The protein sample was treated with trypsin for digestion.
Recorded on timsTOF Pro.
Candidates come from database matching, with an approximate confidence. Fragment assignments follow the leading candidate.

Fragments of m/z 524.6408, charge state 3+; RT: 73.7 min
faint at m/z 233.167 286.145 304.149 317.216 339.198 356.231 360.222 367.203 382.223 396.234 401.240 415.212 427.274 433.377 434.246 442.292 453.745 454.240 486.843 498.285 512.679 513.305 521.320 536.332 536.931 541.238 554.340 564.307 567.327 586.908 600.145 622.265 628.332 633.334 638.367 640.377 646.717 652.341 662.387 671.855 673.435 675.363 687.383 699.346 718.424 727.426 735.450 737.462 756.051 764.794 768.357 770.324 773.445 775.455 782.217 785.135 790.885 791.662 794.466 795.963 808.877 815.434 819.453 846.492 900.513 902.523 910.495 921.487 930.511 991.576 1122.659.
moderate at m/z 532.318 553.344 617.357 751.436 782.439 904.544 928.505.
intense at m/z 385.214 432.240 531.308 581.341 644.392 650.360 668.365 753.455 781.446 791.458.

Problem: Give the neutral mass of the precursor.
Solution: That works out to 1570.901 Da: (m/z − 1.00728) × 3.

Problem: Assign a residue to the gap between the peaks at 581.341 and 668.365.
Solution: The two peaks differ by 87.024; this matches serine (S), residue mass 87.032.

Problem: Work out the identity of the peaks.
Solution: 317.22: y3 | 432.24: y4 | 531.31: y5 | 644.39: y6 | 791.46: y7 | 396.23: y7++ | 904.54: y8 | 991.58: y9 | 286.15: b2 | 385.21: b3 | 581.34: b5 | 668.37: b6 | 781.45: b7 | 928.51: b8 | 415.21: y4-NH3 | 367.20: b3-H2O | 564.31: b5-NH3 | 650.36: b6-H2O | 382.22: b7-H2O++ | 910.50: b8-H2O | 1122.66: b10-H2O | 553.34: a5 | 753.46: a7 | 360.22: int(FLV)

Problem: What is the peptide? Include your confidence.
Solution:
* ERVPVSIFLVN[+0.9840]GIK (very high)

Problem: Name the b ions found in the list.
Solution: b2, b3, b5, b6, b7 and b8.

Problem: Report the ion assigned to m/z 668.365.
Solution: That's b6 at m/z 668.365, in other words the first 6 residues (ERVPVS), charge 1+.